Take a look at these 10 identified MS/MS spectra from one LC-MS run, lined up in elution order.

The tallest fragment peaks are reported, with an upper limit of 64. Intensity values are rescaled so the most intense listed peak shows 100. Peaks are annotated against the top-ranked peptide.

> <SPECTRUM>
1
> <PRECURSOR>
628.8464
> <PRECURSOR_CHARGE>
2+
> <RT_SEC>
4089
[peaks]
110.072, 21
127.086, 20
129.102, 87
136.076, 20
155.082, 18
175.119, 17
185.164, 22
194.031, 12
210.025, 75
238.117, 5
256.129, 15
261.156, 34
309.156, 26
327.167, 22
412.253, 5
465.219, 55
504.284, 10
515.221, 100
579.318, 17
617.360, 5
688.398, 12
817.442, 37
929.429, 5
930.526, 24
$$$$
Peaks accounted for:
261.156	y2 +NK
617.360	y5 +IKD
688.398	y6 +A
817.442	y7 +E
930.526	y8 +I
155.082	b2 +GP
256.129	b3 +T
327.167	b4 +A
129.102	y1-H2O
238.117	b3-H2O
309.156	b4-H2O
127.086	a2
Top candidate: GPTAIEAIKDNK (99%)
Modifications: none | Molecular formula: C54H93N15O19 | Explained intensity: 46% | Source protein: Fumarate hydratase class I (PP_0897, Q88PF3) | Precursor neutral mass: 1255.678 Da

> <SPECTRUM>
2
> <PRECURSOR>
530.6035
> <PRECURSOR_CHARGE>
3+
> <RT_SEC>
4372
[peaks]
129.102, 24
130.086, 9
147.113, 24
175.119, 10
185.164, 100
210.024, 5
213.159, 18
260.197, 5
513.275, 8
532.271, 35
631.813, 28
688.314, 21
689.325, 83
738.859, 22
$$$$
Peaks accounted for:
147.113	y1 +K
260.197	y2 +L
631.813	y11^2+
689.325	y12^2+ +D
738.859	y13^2+ +V
213.159	b2 +LV
129.102	y1-H2O
130.086	y1-NH3
185.164	a2
Top candidate: LVDSREDEEGVTLK (90%)
Modifications: none | Molecular formula: C66H112N18O27 | Explained intensity: 80% | Source protein: Putative glucose-6-phosphate 1-epimerase (yeaD, Q88P33) | Precursor neutral mass: 1588.789 Da

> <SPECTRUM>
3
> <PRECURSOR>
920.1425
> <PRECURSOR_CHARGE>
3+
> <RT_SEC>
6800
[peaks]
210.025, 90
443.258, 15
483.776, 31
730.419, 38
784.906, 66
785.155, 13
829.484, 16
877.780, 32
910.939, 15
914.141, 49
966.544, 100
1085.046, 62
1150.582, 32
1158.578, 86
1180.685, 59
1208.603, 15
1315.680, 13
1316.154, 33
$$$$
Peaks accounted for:
730.419	y6
829.484	y7 +V
966.544	y8 +H
483.776	y8^2+
1180.685	y10 +TI
1085.046	y20^2+
1158.578	y21^2+ +F
443.258	b4
914.141	p-H2O^3+
Top candidate: KSQVFSTADDNQSAVTIHVLQGERK (90%)
Modifications: none | Molecular formula: C117H192N36O41 | Explained intensity: 60% | Source protein: Chaperone protein DnaK (dnaK, Q88DU2) | Precursor neutral mass: 2757.406 Da

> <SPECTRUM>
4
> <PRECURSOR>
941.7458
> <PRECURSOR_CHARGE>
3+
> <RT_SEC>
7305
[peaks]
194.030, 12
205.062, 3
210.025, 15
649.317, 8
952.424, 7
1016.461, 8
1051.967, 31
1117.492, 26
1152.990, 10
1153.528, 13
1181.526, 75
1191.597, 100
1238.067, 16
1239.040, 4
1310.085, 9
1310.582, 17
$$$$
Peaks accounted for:
649.317	y7
952.424	y18^2+
1016.461	y19^2+ +Q
1051.967	y20^2+ +A
1117.492	y21^2+ +M
1152.990	y22^2+ +A
1181.526	y23^2+ +G
1238.067	y24^2+ +L
1310.085	y26^2+ +GS
205.062	b2 +GM(ox)
1239.040	b25^2+
1310.582	y26^2+ M+1
Top candidate: GM(ox)GSLGAMAQAQGSSDRYFQDSSAGAEK (90%)
Modifications: oxidation on M2 | Molecular formula: C114H179N35O45S2 | Explained intensity: 61% | Source protein: Inosine-5'-monophosphate dehydrogenase (guaB, Q88P22) | Precursor neutral mass: 2822.216 Da

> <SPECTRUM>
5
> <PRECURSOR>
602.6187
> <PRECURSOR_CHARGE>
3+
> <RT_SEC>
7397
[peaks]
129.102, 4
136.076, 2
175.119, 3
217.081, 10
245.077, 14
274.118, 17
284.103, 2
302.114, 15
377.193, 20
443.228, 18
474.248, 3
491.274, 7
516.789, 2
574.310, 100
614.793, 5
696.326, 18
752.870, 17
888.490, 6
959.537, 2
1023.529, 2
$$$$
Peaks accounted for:
175.119	y1 +R
443.228	y7^2+
614.793	y10^2+ +VED
696.326	y11^2+ +Y
752.870	y12^2+ +L
302.114	b2 +DW
284.103	b2-H2O
274.118	a2
136.076	Imm-Y
Top candidate: DWLYVEDHC(cam)SGIRR (90%)
Modifications: carbamidomethylation on C9 | Molecular formula: C78H116N24O24S | Explained intensity: 37% | Source protein: dTDP-glucose 4,6-dehydratase (rffG, Q88LZ1) | Precursor neutral mass: 1804.834 Da

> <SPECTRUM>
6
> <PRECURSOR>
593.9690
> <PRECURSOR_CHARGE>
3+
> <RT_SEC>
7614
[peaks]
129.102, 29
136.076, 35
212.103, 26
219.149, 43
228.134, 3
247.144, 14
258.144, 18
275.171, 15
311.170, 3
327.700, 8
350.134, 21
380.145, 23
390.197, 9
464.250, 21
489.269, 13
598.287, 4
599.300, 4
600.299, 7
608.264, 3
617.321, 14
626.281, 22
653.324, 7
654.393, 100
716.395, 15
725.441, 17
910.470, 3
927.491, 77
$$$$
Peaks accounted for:
275.171	y2 +QK
390.197	y3 +D
489.269	y4 +V
617.321	y5 +Q
716.395	y6 +V
927.491	y8 +PN
464.250	y8^2+
247.144	b2 +VF
626.281	b5 +TDY
129.102	y1-H2O
258.144	y2-NH3
600.299	y5-NH3
910.470	y8-NH3
608.264	b5-H2O
219.149	a2
598.287	a5
212.103	internal-PN
228.134	internal-VQ
311.170	internal-PNV
380.145	internal-TDY
653.324	internal-PNVQVD
136.076	Imm-Y
Top candidate: VFTDYVQPNVQVDQK (99%)
Modifications: none | Molecular formula: C80H122N20O26 | Explained intensity: 73% | Source protein: NLPA lipoprotein (plpB, Q88CL5) | Precursor neutral mass: 1778.885 Da

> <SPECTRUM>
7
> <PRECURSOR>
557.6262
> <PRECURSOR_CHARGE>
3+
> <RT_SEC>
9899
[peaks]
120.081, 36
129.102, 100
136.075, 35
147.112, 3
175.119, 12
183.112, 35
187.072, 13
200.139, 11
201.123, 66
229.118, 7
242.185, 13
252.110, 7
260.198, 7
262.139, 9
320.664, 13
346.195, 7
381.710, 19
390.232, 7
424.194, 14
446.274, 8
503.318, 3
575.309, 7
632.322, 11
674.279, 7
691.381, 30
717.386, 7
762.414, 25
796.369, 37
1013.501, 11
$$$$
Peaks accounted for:
262.139	y2 +KD
390.232	y3 +K
503.318	y4 +L
691.381	y6 +GM
346.195	y6^2+
762.414	y7 +A
381.710	y7^2+
424.194	b4
796.369	b8
632.322	b13-H2O^2+
120.081	Imm-F
Top candidate: ATHNPFAGLAGMLKKD (90%)
Modifications: none | Molecular formula: C74H119N21O21S | Explained intensity: 35% | Source protein: Putative HNH nuclease YajD (yajD, Q88E82) | Precursor neutral mass: 1669.857 Da

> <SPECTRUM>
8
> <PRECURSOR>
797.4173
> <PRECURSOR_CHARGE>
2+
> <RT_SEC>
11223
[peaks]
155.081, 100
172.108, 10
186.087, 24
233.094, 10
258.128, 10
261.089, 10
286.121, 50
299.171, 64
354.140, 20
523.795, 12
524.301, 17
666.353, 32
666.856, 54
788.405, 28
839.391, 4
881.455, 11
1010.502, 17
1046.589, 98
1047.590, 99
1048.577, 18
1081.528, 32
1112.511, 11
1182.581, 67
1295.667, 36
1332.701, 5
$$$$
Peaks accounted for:
881.455	y7
1010.502	y8 +E
1081.528	y9 +A
1182.581	y10 +T
1295.667	y11 +I
186.087	b2 +QG
299.171	b3 +I
788.405	p-H2O^2+
Top candidate: QGIITAEMEYVAIR (90%)
Modifications: none | Molecular formula: C70H116N18O22S | Explained intensity: 33% | Source protein: Phosphomethylpyrimidine synthase (thiC, Q88DA5) | Precursor neutral mass: 1592.820 Da

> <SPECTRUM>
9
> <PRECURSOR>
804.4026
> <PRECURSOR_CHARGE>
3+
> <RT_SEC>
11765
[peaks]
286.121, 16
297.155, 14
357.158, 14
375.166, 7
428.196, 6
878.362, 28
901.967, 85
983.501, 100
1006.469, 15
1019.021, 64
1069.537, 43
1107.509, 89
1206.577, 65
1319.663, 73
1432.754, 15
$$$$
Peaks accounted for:
878.362	y8
1006.469	y9 +K
1107.509	y10 +T
1206.577	y11 +V
1319.663	y12 +L
1432.754	y13 +I
901.967	y17^2+
983.501	y18^2+ +Y
1019.021	y19^2+ +A
1069.537	y20^2+ +T
375.166	b4
357.158	b4-H2O
428.196	b5-H2O
Top candidate: AAMTAYGAELILVTKEEGMEGAR (90%)
Modifications: none | Molecular formula: C103H171N27O35S2 | Explained intensity: 95% | Source protein: Cysteine synthase (cysM, Q88MC0) | Precursor neutral mass: 2410.186 Da

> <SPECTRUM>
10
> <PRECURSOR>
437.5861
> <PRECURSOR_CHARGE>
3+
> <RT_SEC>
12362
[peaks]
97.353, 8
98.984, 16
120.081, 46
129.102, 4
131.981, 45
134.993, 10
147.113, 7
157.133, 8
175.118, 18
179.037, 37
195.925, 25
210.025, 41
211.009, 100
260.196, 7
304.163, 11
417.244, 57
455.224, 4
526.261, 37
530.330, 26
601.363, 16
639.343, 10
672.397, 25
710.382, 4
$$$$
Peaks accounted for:
175.118	y1 +R
304.163	y2 +E
417.244	y3 +L
530.330	y4 +L
601.363	y5 +A
672.397	y6 +A
455.224	b4
526.261	b5 +A
639.343	b6 +L
710.382	b7 +A
Top candidate: TPQQALAALLER (99%)
Modifications: none | Molecular formula: C57H99N17O18 | Explained intensity: 37% | Source protein: Uncharacterized protein (PP_1120, Q88NT4) | Precursor neutral mass: 1309.736 Da

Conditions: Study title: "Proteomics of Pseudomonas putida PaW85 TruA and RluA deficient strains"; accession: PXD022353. The sample was prepared from Pseudomonas putida KT2440. Conditions of this sample: strain: PaW85 (KT2440 isogenic); material: whole cells; genotype: wild type; medium: M9 glucose + casamino acids; time: mid-log phase. The protease here was trypsin. Instrument: LTQ Orbitrap XL.